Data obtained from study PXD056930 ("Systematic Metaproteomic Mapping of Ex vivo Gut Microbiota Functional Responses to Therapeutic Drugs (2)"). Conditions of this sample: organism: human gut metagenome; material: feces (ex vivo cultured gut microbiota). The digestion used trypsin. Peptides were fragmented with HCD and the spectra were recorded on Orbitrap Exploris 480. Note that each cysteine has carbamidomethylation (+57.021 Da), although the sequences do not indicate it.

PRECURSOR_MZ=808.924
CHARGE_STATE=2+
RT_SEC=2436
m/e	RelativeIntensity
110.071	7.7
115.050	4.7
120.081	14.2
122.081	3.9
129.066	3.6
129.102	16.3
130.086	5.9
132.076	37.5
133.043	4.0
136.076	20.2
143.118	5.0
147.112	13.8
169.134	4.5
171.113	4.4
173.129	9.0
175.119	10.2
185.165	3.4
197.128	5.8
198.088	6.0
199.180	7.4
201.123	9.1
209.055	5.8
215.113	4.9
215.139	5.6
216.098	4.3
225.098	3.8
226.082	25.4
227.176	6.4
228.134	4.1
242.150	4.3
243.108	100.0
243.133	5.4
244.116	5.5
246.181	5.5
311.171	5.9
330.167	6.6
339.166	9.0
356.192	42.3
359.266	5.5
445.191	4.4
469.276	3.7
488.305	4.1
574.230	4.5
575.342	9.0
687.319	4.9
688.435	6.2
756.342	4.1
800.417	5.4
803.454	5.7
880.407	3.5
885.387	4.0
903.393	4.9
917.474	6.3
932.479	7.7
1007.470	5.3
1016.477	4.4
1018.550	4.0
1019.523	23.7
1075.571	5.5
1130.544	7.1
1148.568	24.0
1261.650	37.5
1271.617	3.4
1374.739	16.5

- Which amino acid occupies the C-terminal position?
  K = lysine.

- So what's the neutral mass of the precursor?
  1615.833 Da. Working: subtract the proton mass 1.00728 from the m/z, then multiply by 2.

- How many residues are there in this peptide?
  Peptide length = 14 residues.

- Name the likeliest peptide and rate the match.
  1. NQILESEDISELVK, probability 99%

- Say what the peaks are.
  129.102 -> y1-H2O | 130.086 -> y1-NH3 | 147.112 -> y1 | 173.129 -> int(IS-CO) | 199.180 -> int(IL-CO) | 201.123 -> int(IS) | 215.113 -> a2 | 215.139 -> int(LE-CO) | 225.098 -> b2-H2O | 226.082 -> b2-NH3 | 227.176 -> int(IL) | 242.150 -> int(QI) | 243.108 -> b2 | 243.133 -> int(LE) | 246.181 -> y2 | 330.167 -> int(LES) | 339.166 -> b3-NH3 | 356.192 -> b3 | 359.266 -> y3 | 445.191 -> int(SEDI) | 469.276 -> b4 | 488.305 -> y4 | 575.342 -> y5 | 800.417 -> p-NH3++ | 803.454 -> y7 | 1019.523 -> y9 | 1130.544 -> y10-H2O | 1148.568 -> y10 | 1261.650 -> y11 | 1374.739 -> y12

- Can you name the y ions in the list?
  y1, y2, y3, y4, y5, y7, y9, y10, y11 and y12.

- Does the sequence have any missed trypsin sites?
  Missed sites: 0.